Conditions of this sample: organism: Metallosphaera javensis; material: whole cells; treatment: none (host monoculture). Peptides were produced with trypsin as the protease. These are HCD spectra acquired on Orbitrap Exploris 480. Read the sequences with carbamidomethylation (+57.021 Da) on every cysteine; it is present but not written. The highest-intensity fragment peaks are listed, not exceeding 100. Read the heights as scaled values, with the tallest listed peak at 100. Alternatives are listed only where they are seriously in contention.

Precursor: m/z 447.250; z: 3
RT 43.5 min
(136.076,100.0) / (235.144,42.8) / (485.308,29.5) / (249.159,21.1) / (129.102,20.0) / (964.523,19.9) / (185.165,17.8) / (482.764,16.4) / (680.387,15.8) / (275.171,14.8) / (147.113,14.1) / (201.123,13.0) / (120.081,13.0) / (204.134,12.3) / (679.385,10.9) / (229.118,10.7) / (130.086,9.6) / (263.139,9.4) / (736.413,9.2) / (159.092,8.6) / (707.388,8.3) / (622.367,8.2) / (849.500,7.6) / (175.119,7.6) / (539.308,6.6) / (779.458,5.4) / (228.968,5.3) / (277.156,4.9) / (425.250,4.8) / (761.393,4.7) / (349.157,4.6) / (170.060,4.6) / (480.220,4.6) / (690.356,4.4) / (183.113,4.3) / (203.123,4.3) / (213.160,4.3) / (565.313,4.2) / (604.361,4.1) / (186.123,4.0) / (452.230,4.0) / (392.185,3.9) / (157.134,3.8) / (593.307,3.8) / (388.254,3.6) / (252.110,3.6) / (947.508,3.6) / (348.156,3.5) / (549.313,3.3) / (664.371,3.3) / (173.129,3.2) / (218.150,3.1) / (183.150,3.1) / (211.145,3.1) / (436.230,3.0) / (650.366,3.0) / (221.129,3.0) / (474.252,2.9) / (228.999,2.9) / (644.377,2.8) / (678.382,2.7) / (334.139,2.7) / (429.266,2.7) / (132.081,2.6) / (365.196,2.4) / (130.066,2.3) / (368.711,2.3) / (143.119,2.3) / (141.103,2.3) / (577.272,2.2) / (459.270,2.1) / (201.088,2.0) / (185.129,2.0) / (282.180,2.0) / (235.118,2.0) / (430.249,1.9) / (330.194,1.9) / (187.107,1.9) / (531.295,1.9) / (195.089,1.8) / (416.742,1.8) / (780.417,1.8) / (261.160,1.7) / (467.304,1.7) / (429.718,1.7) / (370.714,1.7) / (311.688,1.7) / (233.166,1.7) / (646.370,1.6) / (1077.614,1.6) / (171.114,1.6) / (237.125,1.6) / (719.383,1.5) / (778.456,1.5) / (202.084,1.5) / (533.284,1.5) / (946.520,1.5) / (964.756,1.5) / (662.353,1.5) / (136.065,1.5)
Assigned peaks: 147.11 y(1), 204.13 y(2), 275.17 y(3), 388.25 y(4), 485.31 y(5), 622.37 y(6), 311.69 y(6)^2, 736.41 y(7), 368.71 y(7)^2, 849.50 y(8), 425.25 y(8)^2, 964.52 y(9), 482.76 y(9)^2, 1077.61 y(10), 539.31 y(10)^2, 263.14 b(2), 533.28 b(9)^2, 129.10 y(1)-H2O, 130.09 y(1)-NH3, 186.12 y(2)-H2O, 187.11 y(2)-NH3, 719.38 y(7)-NH3, 416.74 y(8)-NH3^2, 946.52 y(9)-H2O, 947.51 y(9)-NH3, 474.25 y(9)-NH3^2, 235.14 a(2), 157.13 internal LA-CO, 183.15 internal PL-CO, 185.13 internal LA, 201.12 internal ID-CO, 211.15 internal PL, 229.12 internal ID, 235.12 internal HP, 249.16 internal YI-CO, 252.11 internal NH, 277.16 internal YI, 282.18 internal PLA, 365.20 internal LNH, 480.22 internal DLNH, 136.08 imm Y
Best hit: VYIDLNHPLAGK, high
Modified residues: none
Calculated mass: 1338.7296 Da
Cleavages seen: 10 of 11